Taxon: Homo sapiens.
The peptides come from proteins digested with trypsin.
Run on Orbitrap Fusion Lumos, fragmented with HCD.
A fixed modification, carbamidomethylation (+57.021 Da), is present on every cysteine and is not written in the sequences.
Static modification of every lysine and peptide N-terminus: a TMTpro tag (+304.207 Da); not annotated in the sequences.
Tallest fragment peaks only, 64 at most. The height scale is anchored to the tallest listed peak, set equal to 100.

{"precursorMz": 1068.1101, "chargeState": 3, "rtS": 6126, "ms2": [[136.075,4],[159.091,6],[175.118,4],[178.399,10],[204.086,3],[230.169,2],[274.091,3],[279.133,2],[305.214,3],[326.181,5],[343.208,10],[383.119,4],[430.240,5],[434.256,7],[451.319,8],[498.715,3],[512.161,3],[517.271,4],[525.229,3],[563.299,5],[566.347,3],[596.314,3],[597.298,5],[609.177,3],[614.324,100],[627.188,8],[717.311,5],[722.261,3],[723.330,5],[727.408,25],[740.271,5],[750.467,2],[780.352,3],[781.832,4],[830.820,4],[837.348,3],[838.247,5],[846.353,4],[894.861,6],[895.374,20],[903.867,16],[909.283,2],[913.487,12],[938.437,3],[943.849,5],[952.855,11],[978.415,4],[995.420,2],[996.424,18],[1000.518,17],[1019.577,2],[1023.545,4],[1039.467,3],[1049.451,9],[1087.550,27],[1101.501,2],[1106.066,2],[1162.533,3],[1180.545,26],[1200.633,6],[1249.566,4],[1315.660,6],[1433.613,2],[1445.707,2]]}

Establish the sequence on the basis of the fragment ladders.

The neutral mass is 3201.308 Da for the 3+ precursor at m/z 1068.1101.

y ions: C-terminus first, starting mass water plus a proton (19.018):
y1 175.118: +156.100 = R
y3 343.208: +168.090 = a gap, perhaps A + P
y4 430.240: +87.032 = S
y5 517.271: +87.031 = S
y6 614.324: +97.053 = P
y7 727.408: +113.084 = L/I
y8 913.487: +186.079 = W
y9 1000.518: +87.031 = S
y10 1087.550: +87.032 = S
y11 1200.633: +113.083 = L/I
y12 1315.660: +115.027 = D
From the end of the y ladder to the whole peptide (MH+): 1886.66 = residues left unassigned

From a start of one proton (1.007), the b ions read from the N-terminal end:
b1 434.256: +433.249 = E with the terminal +304.21
b2 563.299: +129.043 = E
b3 723.330: +160.031 = C(+57.02)
b4 780.352: +57.022 = G
b5 895.374: +115.022 = D
b6 996.424: +101.050 = T
b8 1180.545: +184.121 = a gap, perhaps A + L/I

Between the cleavages of b 1180.545 and y 1315.660, by the precursor mass: 707.12 = residues left unassigned

Putting the steps together: EECGDT(184.121 Da)(707.12 Da)DLSSWLPSS(168.090 Da)R. This is not a full sequence. L is written for L/I.

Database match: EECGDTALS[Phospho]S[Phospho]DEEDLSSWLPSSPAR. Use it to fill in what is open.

Gap 184.121 -> AL (184.121)
Gap 707.12 -> S[Phospho]S[Phospho]DEE (707.109)
Gap 168.090 -> PA (168.090)
The peptide's calculated mass is 3201.306 Da.

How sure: secure, 98%
Interpreted peaks: 159.09 immonium W | 175.12 y1 | 305.21 intact tag | 326.18 y3-17 | 343.21 y3 | 430.24 y4 | 434.26 b1 | 517.27 y5 | 563.30 b2 | 596.31 y6-18 | 597.30 y6-17 | 614.32 y6 | 723.33 b3 | 727.41 y7 | 780.35 b4 | 895.37 b5 | 913.49 y8 | 978.42 b6-18 | 996.42 b6 | 1000.52 y9 | 1049.45 b7-18 | 1087.55 y10 | 1162.53 b8-18 | 1180.55 b8 | 1200.63 y11 | 1249.57 b9-98 | 1315.66 y12